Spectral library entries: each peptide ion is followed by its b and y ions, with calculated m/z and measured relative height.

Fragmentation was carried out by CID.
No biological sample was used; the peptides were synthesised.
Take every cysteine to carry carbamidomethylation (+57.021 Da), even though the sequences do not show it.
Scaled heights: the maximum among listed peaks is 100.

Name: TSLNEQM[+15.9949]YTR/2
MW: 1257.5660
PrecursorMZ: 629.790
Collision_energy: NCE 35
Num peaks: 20
189.0870 2 b2
276.1666 12 y2
302.1711 2 b3
416.2140 7 b4
422.1869 1 y6++
439.2299 25 y3
479.2084 9 y7++
535.7504 100 y8++
545.2566 12 b5
579.2664 12 y9++
586.2654 25 y4
673.3151 4 b6
714.3239 46 y5
820.3505 6 b7
843.3665 36 y6
957.4095 65 y7
983.4139 5 b8
1070.4935 12 y8
1084.4615 6 b9
1157.5255 1 y9

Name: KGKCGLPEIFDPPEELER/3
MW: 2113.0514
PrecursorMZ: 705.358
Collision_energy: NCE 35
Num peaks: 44
209.1264 1 y3++
266.1390 1 b5++
304.1616 1 y2
314.2187 1 b3
338.1690 1 y5++
371.2074 2 b7++
386.6954 6 y6++
417.2456 2 y3
435.2218 42 y7++
435.7287 25 b8++
474.2493 2 b4
492.2708 17 b9++
492.7353 17 y8++
531.2708 1 b5
546.2882 4 y4
565.8050 15 b10++
566.2695 15 y9++
623.3184 100 b11++
644.3549 10 b6
671.8448 8 b12++
675.3308 7 y5
687.3328 36 y11++
720.3712 2 b13++
735.8592 5 y12++
741.4076 2 b7
772.3835 20 y6
784.8925 2 b14++
792.4012 2 y13++
820.9119 2 y14++
849.4138 4 b15++
869.4363 74 y7
870.4502 35 b8
900.9273 1 y15++
970.4771 5 b17++
983.5342 5 b9
984.4633 18 y8
993.4855 12 y17++
1130.6027 3 b10
1131.5317 9 y9
1244.6157 1 y10
1245.6296 13 b11
1342.6824 1 b12
1373.6583 1 y11
1470.7111 1 y12

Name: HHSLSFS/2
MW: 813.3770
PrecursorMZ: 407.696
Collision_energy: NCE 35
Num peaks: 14
238.1242 1 b4++
253.1183 13 y2
275.1251 7 b2
281.6403 3 b5++
339.1663 1 y6++
340.1503 5 y3
355.1745 100 b6++
362.1571 3 b3
453.2344 2 y4
475.2412 15 b4
540.2664 1 y5
562.2732 28 b5
677.3253 1 y6
709.3416 21 b6

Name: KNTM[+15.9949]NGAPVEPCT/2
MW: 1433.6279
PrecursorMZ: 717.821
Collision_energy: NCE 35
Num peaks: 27
243.1452 1 b2
280.0962 8 y2
344.1928 1 b3
367.1685 1 b7++
377.1489 72 y3
465.2291 1 b9++
491.2282 2 b4
506.1915 14 y4
529.7504 1 b10++
578.2768 2 b11++
605.2599 3 y5
605.2712 3 b5
658.2921 14 b12++
662.2927 2 b6
702.3127 74 y6
733.3298 68 b7
773.3498 2 y7
830.3713 3 y8
830.3825 3 b8
929.4509 33 b9
944.4142 2 y9
1058.4935 100 b10
1091.4496 1 y10
1155.5463 1 b11
1192.4973 1 y11
1306.5402 1 y12
1315.5769 1 b12

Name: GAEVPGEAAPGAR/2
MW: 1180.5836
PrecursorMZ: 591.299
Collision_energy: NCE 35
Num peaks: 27
175.1190 1 y1
246.1561 1 y2
258.1085 13 b3
303.1775 1 y3
336.1772 1 y7++
357.1768 27 b4
364.6879 1 y8++
400.2303 13 y4
413.2143 26 y9++
454.2296 2 b5
462.7485 9 y10++
471.2674 7 y5
511.2511 1 b6
527.2698 2 y11++
542.3045 5 y6
562.7884 1 y12++
640.2937 4 b7
671.3471 1 y7
711.3308 6 b8
728.3686 4 y8
782.3679 11 b9
825.4213 100 y9
879.4207 1 b10
924.4897 2 y10
936.4421 1 b11
1007.4792 1 b12
1053.5323 1 y11

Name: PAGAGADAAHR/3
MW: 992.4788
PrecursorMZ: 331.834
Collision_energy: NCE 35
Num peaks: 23
156.5926 10 y2++
169.0972 18 b2
175.1190 10 y1
192.1111 11 y3++
226.1186 6 b3
227.6297 40 y4++
285.1432 18 y5++
297.1557 2 b4
312.1779 25 y2
349.1725 11 y7++
354.1772 6 b5
383.2150 28 y3
384.6910 20 y8++
410.1908 1 b10++
413.2017 100 y9++
425.2143 8 b6
448.7203 50 y10++
454.2521 17 y4
540.2413 33 b7
569.2791 13 y5
611.2784 8 b8
682.3155 1 b9
697.3376 1 y7

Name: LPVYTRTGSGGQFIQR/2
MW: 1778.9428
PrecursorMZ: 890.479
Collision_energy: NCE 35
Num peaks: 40
303.1775 9 y2
310.2125 7 b3
416.2616 8 y3
444.7505 3 b8++
446.7354 3 y8++
473.2758 6 b4
475.2462 3 y9++
488.2665 2 b9++
545.2880 4 b11++
563.3300 18 y4
574.3235 9 b5
603.8206 22 y11++
609.3173 18 b12++
654.3444 12 y12++
682.8515 16 b13++
691.3886 14 y5
730.4246 39 b6
735.8760 18 y13++
739.3936 4 b14++
748.4100 30 y6
785.4102 21 y14++
803.4229 36 b15++
805.4315 41 y7
831.4723 10 b7
833.9366 23 y15++
892.4636 3 y8
949.4850 66 y9
975.5258 10 b9
1032.5472 29 b10
1050.5327 100 y10
1089.5687 11 b11
1206.6338 9 y11
1217.6273 30 b12
1307.6815 2 y12
1364.6957 27 b13
1470.7448 2 y13
1477.7798 26 b14
1569.8132 1 y14
1605.8384 60 b15
1666.8660 1 y15

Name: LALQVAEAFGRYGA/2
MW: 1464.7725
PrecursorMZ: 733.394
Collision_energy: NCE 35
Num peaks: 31
298.2125 4 b3
310.1397 30 y3
371.1876 1 y7++
426.2711 8 b4
435.7089 1 y8++
466.2408 34 y4
471.2274 1 y9++
523.2623 94 y5
525.3395 24 b5
578.8273 80 b11++
584.7909 7 y11++
596.3766 24 b6
641.3329 18 y12++
660.3589 72 b12++
670.3307 66 y6
676.8515 1 y13++
688.8697 86 b13++
725.4192 4 b7
741.3679 48 y7
796.4564 32 b8
870.4105 45 y8
941.4476 88 y9
943.5247 55 b9
1000.5462 20 b10
1040.5160 30 y10
1156.6473 100 b11
1168.5746 9 y11
1281.6586 3 y12
1319.7107 4 b12
1352.6957 1 y13
1376.7321 1 b13

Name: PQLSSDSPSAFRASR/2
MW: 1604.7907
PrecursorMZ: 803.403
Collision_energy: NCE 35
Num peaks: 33
226.1186 1 b2
262.1510 2 y2
333.1881 2 y3
339.2027 7 b3
426.2347 4 b4
446.2434 2 y8++
489.2892 3 y4
489.7594 38 y9++
513.2667 3 b5
547.2729 2 y10++
590.7889 1 y11++
628.2937 47 b6
634.3049 2 y12++
636.3576 1 y5
637.3122 1 b12++
690.8469 8 y13++
707.3947 2 y6
715.3257 3 b7
716.3468 3 b14++
754.8762 3 y14++
794.4268 78 y7
891.4796 7 y8
899.4105 2 b9
970.4476 1 b10
978.5115 100 y9
1093.5385 2 y10
1117.5160 1 b11
1180.5706 1 y11
1267.6025 2 y12
1273.6172 4 b12
1344.6543 2 b13
1380.6866 1 y13
1431.6863 6 b14

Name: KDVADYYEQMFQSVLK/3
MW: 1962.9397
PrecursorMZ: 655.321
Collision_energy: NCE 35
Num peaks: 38
207.6210 1 b4++
244.1292 2 b2
260.1969 12 y2
265.1345 1 b5++
343.1976 2 b3
359.2653 7 y3
361.2158 6 y6++
414.2347 6 b4
426.7360 13 y7++
428.1978 6 b7++
446.2973 46 y4
490.7653 16 y8++
492.7191 16 b8++
529.2617 12 b5
555.2866 8 y9++
556.7484 31 b9++
574.3559 31 y5
622.2686 85 b10++
692.3250 26 b6
695.8029 11 b11++
718.3500 10 y11++
721.4243 100 y6
759.8321 46 b12++
775.8634 11 y12++
803.3481 10 b13++
811.3820 3 y13++
852.4648 79 y7
852.8823 79 b14++
855.3883 25 b7
860.9162 5 y14++
918.4296 3 y15++
980.5234 16 y8
984.4309 20 b8
1109.5659 4 y9
1112.4895 18 b9
1243.5299 6 b10
1272.6293 1 y10
1390.5984 2 b11

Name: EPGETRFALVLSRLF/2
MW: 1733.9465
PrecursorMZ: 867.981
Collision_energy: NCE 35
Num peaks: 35
279.1703 1 y2
284.1241 1 b3
409.1956 1 b7++
413.1667 1 b4
424.2737 1 y7++
435.2714 1 y3
501.2562 1 b9++
514.2144 1 b5
522.3035 1 y4
533.3264 1 y9++
550.7904 1 b10++
607.3324 1 b11++
611.3770 1 y10++
635.3875 2 y5
650.8484 1 b12++
661.9008 18 y11++
670.3155 1 b6
726.4221 1 y12++
728.8990 5 b13++
734.4559 1 y6
754.9328 3 y13++
785.4410 5 b14++
803.4592 100 y14++
817.3839 1 b7
847.5400 1 y7
888.4210 1 b8
918.5771 1 y8
1001.5051 1 b9
1065.6455 3 y9
1100.5735 1 b10
1213.6576 1 b11
1221.7466 1 y10
1300.6896 1 b12
1322.7943 1 y11
1508.8584 1 y13